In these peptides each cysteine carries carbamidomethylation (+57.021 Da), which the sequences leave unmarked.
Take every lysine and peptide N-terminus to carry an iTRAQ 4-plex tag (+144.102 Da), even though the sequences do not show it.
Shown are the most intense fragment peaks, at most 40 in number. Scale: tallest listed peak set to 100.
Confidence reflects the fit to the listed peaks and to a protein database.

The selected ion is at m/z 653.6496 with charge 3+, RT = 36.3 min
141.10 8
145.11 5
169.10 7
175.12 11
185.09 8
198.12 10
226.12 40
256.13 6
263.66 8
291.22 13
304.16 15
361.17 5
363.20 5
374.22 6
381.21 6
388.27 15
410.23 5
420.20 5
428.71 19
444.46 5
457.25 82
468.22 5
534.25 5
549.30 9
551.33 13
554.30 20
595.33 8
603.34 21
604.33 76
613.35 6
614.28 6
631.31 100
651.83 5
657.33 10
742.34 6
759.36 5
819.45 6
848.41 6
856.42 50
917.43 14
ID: TQT(ph)PPVSPAPQPTEER
Confidence in the match: confident, 98%
Modified residues: phosphorylation on T3
Formula: C78[13C]3H132N22[15N]O31P
Calculated mass: 1957.9268 Da
Backbone bonds with an ion: 8 of 15
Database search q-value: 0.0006
From protein: Src substrate cortactin (CTTN, Q14247)
Residues: 399-414
Organism: Homo sapiens
Observed mass: 1957.927 Da
Stretches of unproven order: T1-Q2, T3-V6, S7-A9, T13-E14
Assignments: 631.31 -> y(5); 457.25 -> b(3)-H3PO4; 856.42 -> y(7); 226.12 -> int PQ; 554.30 -> b(4)-H3PO4; 428.71 -> y(7)^2; 304.16 -> y(2); 917.43 -> b(7)-H2O; 175.12 -> y(1); 198.12 -> int PQ-CO; 549.30 -> int PPVSPA; 141.10 -> int PA-CO; 185.09 -> int SP; 169.10 -> int PA; 256.13 -> int SPA; 614.28 -> y(5)-NH3; 374.22 -> b(2); 742.34 -> y(6)-NH3; 381.21 -> int PPVS; 848.41 -> b(6); 759.36 -> y(6); 420.20 -> y(7)-NH3^2; 534.25 -> y(4)

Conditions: Species of origin: Homo sapiens. The sample: strain: HCT116; material: cells; extract: IMAC phosphopeptide enrichment; itraq mix: metastatic clone (116, 117) and non-metastatic parent clone (114, 115). The peptides come from proteins digested with trypsin. Instrument for these spectra: LTQ Orbitrap Velos.